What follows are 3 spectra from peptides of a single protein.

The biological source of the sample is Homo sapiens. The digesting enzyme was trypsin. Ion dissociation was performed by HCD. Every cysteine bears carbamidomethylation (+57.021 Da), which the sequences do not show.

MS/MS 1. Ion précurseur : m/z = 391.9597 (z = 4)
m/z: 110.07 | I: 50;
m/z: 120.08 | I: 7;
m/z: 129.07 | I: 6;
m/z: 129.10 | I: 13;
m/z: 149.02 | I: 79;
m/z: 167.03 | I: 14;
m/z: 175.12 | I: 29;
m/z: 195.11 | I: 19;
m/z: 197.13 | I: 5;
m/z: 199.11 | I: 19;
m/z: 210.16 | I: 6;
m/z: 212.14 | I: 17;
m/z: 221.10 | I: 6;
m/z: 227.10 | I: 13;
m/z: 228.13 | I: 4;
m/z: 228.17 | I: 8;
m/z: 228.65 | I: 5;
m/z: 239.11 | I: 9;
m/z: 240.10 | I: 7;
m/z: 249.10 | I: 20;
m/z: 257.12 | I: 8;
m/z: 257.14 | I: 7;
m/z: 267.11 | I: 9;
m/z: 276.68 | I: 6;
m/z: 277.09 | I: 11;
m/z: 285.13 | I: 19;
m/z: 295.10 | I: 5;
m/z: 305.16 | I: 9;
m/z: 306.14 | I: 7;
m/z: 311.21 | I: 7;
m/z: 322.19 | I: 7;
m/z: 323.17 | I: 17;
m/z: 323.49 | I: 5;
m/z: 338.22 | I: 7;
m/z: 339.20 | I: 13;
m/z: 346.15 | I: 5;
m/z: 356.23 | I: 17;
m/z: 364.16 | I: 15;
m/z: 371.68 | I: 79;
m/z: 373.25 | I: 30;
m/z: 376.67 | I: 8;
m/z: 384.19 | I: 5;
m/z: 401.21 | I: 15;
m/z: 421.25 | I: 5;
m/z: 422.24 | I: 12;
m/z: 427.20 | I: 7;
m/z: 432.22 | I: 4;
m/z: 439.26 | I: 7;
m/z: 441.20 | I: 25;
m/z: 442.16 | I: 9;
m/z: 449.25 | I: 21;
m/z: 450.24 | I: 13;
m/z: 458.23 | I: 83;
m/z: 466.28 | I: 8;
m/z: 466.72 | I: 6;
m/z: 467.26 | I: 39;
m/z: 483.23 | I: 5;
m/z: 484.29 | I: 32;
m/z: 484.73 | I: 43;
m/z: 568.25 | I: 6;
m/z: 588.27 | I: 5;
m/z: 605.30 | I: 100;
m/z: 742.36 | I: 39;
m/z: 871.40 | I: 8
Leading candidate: KVQQLPEHFGPER, very strong, 99%
Fragment ions: 175.12 = y1, 401.21 = y3, 458.23 = y4, 605.30 = y5, 742.36 = y6, 371.68 = y6 2+, 871.40 = y7, 484.73 = y8 2+, 323.49 = y8 3+, 228.17 = b2, 356.23 = b3, 484.29 = b4, 384.19 = y3-NH3, 588.27 = y5-NH3, 427.20 = y7-H2O 2+, 210.16 = b2-H2O, 338.22 = b3-H2O, 339.20 = b3-NH3, 466.28 = b4-H2O, 467.26 = b4-NH3, 199.11 = internal-PE-CO, 227.10 = internal-PE, 228.13 = internal-VQ, 239.11 = internal-EH-CO, 249.10 = internal-EH-H2O, 257.12 = internal-QQ, 257.14 = internal-HF-CO, 267.11 = internal-EH, 285.13 = internal-HF, 346.15 = internal-PEH-H2O, 364.16 = internal-PEH, 568.25 = internal-PEHFG, 110.07 = imm H, 120.08 = imm F

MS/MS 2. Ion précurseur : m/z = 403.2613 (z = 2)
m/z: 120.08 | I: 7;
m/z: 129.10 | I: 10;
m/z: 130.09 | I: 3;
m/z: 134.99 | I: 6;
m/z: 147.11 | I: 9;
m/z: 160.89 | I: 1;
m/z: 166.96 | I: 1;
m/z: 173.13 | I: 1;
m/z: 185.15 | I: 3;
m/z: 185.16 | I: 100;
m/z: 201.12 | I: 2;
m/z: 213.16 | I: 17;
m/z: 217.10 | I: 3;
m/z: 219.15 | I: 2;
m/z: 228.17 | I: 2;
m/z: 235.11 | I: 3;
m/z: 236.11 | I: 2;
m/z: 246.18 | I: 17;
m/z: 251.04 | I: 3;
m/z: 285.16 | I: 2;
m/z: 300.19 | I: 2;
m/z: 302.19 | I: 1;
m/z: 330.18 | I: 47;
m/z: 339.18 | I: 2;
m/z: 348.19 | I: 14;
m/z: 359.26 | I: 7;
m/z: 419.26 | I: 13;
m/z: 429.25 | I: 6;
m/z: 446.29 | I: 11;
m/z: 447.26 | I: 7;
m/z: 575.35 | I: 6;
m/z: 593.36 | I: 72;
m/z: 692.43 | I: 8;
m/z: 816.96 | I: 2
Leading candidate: LVFSLVK, very strong, 99%
Fragment ions: 147.11 = y1, 246.18 = y2, 359.26 = y3, 446.29 = y4, 593.36 = y5, 692.43 = y6, 213.16 = b2, 447.26 = b4, 129.10 = y1-H2O, 130.09 = y1-NH3, 228.17 = y2-H2O, 575.35 = y5-H2O, 429.25 = b4-H2O, 185.16 = a2, 419.26 = a4, 173.13 = internal-SL-CO, 201.12 = internal-SL, 217.10 = internal-FS-H2O, 235.11 = internal-FS, 300.19 = internal-SLV, 330.18 = internal-FSL-H2O, 348.19 = internal-FSL, 120.08 = imm F

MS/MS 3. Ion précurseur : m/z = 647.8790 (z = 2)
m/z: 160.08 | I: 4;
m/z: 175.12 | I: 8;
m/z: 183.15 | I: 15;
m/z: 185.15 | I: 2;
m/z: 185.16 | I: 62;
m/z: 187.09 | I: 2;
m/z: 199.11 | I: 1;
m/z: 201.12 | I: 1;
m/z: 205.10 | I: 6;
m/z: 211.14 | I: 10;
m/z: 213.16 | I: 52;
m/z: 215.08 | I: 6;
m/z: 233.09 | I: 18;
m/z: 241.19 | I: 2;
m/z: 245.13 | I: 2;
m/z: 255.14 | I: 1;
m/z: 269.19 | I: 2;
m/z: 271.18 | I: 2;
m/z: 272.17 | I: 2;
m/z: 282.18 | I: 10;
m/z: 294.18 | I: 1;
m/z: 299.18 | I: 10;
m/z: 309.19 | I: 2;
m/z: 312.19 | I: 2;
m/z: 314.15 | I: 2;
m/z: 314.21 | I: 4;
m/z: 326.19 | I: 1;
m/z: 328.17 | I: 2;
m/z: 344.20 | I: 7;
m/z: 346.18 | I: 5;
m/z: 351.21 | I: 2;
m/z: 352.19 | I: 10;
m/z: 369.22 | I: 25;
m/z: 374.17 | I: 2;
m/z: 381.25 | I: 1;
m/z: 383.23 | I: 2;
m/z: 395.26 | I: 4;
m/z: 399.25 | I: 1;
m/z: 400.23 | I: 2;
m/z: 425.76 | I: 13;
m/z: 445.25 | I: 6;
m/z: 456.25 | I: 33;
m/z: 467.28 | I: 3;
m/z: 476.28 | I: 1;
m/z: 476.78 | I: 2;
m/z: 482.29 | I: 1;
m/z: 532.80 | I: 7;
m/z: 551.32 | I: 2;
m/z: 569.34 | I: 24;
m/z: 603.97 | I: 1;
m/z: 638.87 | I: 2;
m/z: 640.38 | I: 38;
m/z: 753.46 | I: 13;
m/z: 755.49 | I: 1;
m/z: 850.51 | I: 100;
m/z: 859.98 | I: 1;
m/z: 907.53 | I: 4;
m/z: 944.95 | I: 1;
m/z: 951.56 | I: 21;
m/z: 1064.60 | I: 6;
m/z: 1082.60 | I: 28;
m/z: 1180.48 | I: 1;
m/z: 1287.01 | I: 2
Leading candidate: VLMTPLALSPPR, very strong, 99%
Fragment ions: 175.12 = y1, 272.17 = y2, 369.22 = y3, 456.25 = y4, 569.34 = y5, 640.38 = y6, 753.46 = y7, 850.51 = y8, 425.76 = y8 2+, 951.56 = y9, 476.28 = y9 2+, 1082.60 = y10, 213.16 = b2, 344.20 = b3, 445.25 = b4, 255.14 = y2-NH3, 351.21 = y3-H2O, 352.19 = y3-NH3, 551.32 = y5-H2O, 467.28 = y9-H2O 2+, 1064.60 = y10-H2O, 532.80 = y10-H2O 2+, 326.19 = b3-H2O, 185.16 = a2, 638.87 = p-H2O 2+, 183.15 = internal-PL-CO, 199.11 = internal-TP, 201.12 = internal-LS, 205.10 = internal-MT-CO, 211.14 = internal-PL, 215.08 = internal-MT-H2O, 233.09 = internal-MT, 245.13 = internal-LM, 282.18 = internal-PLA, 294.18 = internal-TPL-H2O, 312.19 = internal-TPL, 328.17 = internal-LMT-H2O, 346.18 = internal-LMT, 383.23 = internal-TPLA, 395.26 = internal-PLAL, 482.29 = internal-PLALS

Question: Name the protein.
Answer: Sex comb on midleg-like protein 4 (SCML4, Q8N228).

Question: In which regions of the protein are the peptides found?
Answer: VLMTPLALSPPR (57-68), KVQQLPEHFGPER (114-126), LVFSLVK (147-153).

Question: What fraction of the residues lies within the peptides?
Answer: 32 of 414 residues covered (8%).